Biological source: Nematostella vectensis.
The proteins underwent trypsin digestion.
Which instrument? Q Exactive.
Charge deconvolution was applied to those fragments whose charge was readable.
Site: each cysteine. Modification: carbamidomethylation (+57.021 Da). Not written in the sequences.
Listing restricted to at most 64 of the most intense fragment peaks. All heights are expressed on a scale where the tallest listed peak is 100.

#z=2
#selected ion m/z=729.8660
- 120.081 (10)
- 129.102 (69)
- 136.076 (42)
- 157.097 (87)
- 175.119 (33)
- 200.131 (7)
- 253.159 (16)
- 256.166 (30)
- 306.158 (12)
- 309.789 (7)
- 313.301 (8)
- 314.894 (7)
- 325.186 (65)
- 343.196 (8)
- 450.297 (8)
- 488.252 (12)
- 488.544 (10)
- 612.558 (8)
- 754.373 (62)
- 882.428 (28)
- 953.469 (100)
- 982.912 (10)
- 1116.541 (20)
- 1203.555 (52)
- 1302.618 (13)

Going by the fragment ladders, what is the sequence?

Precursor neutral mass is 1457.717 Da (m/z 729.8660, charge state 2+).

y series, C-terminal residue first, counted from water plus a proton (19.018):
y1 175.119: +156.101 = R
y2 306.158: +131.039 = M
y 754.373: +448.215 = a gap (residues unknown)
y 882.428: +128.055 = Q
y 953.469: +71.041 = A
y 1116.541: +163.072 = Y
y 1203.555: +87.014 = S
y 1302.618: +99.063 = V
Delta mass, final y ion to intact peptide (MH+): 156.11 = a gap consistent with R, or G + V

Take a proton (1.007) as the start and read the b series from the N-terminus:
b 157.097: +156.090 = a gap consistent with R, or G + V
b 256.166: +99.069 = V
b 343.196: +87.030 = S

These steps get as far as [156.090 Da]VSYAQ[448.215 Da]MR, leaving the gaps open.

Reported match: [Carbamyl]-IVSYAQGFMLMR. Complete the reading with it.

156.090: [Carbamyl]-I, 156.090 by calculation
448.215: GFML, 448.214 by calculation
Total: 1457.716 Da calculated, 1457.717 Da from the precursor.

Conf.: 0.90
Fragment annotation: imm. F = 120.081 | a1 = 129.102 | imm. Y = 136.076 | b1 = 157.097 | y1 = 175.119 | b2 = 256.166 | y2 = 306.158 | b3-H2O = 325.186 | b3 = 343.196 | b4-H2O = 488.252 | y6 = 754.373 | y7 = 882.428 | y8 = 953.469 | y9 = 1116.541 | y10 = 1203.555 | y11 = 1302.618